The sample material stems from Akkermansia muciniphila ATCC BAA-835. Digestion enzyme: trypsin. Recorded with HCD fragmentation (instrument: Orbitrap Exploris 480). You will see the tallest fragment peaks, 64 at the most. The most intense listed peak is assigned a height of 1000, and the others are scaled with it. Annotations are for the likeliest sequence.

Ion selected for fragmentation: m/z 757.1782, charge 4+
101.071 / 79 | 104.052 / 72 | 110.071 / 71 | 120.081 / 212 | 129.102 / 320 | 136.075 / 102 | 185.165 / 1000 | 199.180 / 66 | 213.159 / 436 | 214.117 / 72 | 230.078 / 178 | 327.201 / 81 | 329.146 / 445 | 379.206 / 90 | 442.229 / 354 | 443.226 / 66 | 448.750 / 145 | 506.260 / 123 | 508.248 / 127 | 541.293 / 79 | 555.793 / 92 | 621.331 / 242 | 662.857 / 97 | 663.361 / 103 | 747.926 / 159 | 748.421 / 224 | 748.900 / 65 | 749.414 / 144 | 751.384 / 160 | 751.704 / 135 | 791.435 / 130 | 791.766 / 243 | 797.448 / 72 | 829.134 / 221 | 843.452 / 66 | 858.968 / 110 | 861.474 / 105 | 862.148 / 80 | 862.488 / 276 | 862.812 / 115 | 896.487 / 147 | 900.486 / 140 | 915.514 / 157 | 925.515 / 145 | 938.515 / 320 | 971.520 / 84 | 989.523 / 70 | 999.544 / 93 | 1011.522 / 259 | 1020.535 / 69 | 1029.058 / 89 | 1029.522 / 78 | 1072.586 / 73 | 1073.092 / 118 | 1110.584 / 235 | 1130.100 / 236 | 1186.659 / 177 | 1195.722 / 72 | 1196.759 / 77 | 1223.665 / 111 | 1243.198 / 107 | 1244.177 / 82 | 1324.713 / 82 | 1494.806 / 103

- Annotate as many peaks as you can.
  379.206: y3+ +FGR, 508.248: y4+ +E, 621.331: y5+ +I, 749.414: y6+ +K, 896.487: y7+ +F, 448.750: y7++, 1011.522: y8+ +D, 506.260: y8++, 1110.584: y9+ +V, 555.793: y9++, 1223.665: y10+ +L, 1324.713: y11+ +T, 662.857: y11++, 1494.806: y13+ +GL, 747.926: y13++, 797.448: y14++ +V, 861.474: y15++ +Q, 925.515: y16++ +K, 1072.586: y18++ +FF, 1130.100: y19++ +D, 1186.659: y20++ +I, 791.435: y20+++, 1243.198: y21++ +L, 829.134: y21+++, 862.148: y22+++ +V, 900.486: y23+++ +D, 938.515: y24+++ +N, 971.520: y25+++ +V, 213.159: b2+ +IV, 327.201: b3+ +N, 442.229: b4+ +D, 541.293: b5+ +V, 999.544: b18-NH3++, 185.165: a2+, 214.117: int(VN), 101.071: Imm-Q, 120.081: Imm-F, 663.361: y11++ isotope, 791.766: y20+++ isotope, 1073.092: y18++ isotope

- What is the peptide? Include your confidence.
  1. IVNDVLIDFFKQVGLTLVDFKIEFGR, 99%

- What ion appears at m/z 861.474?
  That's y15++ at m/z 861.474, in other words the last 15 residues (QVGLTLVDFKIEFGR), charge 2+.

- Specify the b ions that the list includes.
  b2, b3, b4 and b5.